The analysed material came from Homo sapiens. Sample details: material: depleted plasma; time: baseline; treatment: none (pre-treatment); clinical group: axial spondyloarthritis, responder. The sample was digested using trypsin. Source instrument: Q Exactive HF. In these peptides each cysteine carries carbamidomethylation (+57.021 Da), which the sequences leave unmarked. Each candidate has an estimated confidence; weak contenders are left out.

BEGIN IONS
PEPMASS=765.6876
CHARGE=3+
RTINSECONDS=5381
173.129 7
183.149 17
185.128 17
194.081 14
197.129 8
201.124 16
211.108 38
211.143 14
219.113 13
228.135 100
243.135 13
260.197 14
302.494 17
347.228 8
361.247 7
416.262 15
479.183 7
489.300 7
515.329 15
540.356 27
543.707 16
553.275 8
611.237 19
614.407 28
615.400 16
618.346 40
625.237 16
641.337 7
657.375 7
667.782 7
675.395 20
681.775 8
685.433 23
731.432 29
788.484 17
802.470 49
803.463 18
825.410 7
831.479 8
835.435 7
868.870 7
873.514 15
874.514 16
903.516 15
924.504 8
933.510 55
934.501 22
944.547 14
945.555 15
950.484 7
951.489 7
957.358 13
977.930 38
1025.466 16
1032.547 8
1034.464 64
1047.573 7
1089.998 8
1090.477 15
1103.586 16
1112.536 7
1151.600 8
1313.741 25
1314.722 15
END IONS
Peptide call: VQLSNDFDEYIMAIEQTIK plus a calcium ion in place of two protons (+37.947 Da), site not determined
Probability: 90%
Precursor neutral mass: 2294.041 Da
Ion assignments: internal-LS-CO (173.129), internal-AI (185.128), internal-LS (201.124), b2-NH3 (211.108), b2 (228.135), internal-IE (243.135), y2 (260.197), y3 (361.247), y4 (489.300), y5 (618.346), y6 (731.432), y7 (802.470), y14-NH3++ (868.870), y8 (933.510), b8 (957.358), y16++ (977.930), y17-H2O++ (1025.466), y17++ (1034.464)